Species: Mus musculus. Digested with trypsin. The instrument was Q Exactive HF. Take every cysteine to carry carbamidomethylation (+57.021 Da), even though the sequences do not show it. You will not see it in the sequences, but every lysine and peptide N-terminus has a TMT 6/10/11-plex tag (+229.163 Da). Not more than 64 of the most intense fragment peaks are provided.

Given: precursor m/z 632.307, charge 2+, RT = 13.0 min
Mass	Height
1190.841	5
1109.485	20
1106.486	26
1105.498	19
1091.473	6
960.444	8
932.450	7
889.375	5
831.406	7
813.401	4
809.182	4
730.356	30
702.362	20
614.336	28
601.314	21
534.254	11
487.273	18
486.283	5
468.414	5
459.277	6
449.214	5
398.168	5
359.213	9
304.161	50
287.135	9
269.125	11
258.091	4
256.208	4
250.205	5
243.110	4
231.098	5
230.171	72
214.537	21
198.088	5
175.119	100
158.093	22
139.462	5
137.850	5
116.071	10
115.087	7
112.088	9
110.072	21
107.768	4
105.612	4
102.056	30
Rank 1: EQNETEER, 0.99
Modifications: only the fixed ones
Monoisotopic mass: 1262.5942 Da
Share of listed intensity explained: 65%
Bond coverage: 7 of 7
Ions assigned: 175.119 y1, 304.161 y2, 534.254 y4, 359.213 b1, 487.273 b2, 601.314 b3, 730.356 b4, 831.406 b5, 960.444 b6, 158.093 y1-NH3, 287.135 y2-NH3, 813.401 b5-H2O, 459.277 a2, 702.362 a4, 932.450 a6, 231.098 int ET, 243.110 int QN, 102.056 imm E, 112.088 imm R-NH3, 230.171 cleaved tag